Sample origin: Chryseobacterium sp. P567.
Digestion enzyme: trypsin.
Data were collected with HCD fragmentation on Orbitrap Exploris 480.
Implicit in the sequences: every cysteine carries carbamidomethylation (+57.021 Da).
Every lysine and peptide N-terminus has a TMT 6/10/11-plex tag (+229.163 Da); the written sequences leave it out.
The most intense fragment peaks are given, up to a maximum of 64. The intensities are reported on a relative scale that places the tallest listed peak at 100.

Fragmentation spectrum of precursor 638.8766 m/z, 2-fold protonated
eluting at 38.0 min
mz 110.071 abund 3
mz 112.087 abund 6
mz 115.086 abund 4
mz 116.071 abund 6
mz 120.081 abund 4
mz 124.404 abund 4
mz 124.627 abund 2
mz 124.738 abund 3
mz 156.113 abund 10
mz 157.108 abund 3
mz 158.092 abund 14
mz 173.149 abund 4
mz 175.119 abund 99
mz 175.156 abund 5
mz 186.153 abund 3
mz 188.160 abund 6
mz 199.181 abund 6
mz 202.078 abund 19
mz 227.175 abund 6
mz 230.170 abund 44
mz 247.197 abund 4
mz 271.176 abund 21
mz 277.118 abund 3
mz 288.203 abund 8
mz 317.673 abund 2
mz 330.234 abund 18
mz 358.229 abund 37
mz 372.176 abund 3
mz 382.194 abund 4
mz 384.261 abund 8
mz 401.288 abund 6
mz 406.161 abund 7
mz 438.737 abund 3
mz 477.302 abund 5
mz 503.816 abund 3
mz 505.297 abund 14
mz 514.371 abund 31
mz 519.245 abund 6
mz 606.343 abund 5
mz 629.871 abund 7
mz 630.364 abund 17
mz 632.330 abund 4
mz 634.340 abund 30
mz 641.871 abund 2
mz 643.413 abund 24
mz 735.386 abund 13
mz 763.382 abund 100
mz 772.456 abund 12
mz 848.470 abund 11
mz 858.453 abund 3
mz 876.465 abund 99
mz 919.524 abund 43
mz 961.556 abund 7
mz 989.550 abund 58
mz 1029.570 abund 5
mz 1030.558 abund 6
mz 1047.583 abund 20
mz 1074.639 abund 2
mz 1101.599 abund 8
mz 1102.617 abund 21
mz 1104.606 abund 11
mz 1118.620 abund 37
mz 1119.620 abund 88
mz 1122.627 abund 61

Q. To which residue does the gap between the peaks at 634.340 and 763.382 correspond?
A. The separation is 129.042, consistent with glutamate (E) at residue mass 129.043.

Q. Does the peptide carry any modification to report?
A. No, there is none to report.

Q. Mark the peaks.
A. 175.12 y1, 288.20 y2, 401.29 y3, 514.37 y4, 643.41 y5, 772.46 y6, 919.52 y7, 358.23 b1, 505.30 b2, 634.34 b3, 763.38 b4, 876.47 b5, 989.55 b6, 157.11 y1-H2O, 158.09 y1-NH3, 271.18 y2-NH3, 384.26 y3-NH3, 858.45 b5-H2O, 330.23 a1, 477.30 a2, 606.34 a3, 735.39 a4, 848.47 a5, 961.56 a6, 629.87 precursor-H2O²⁺, 630.36 precursor-NH3²⁺, 199.18 LL-CO internal, 227.18 LL internal, 277.12 FE internal, 372.18 EEL internal, 406.16 FEE internal, 519.25 FEEL internal, 112.09 immonium R-NH3, 120.08 immonium F, 230.17 whole tag

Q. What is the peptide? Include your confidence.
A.
1. QFEELLLR - 0.99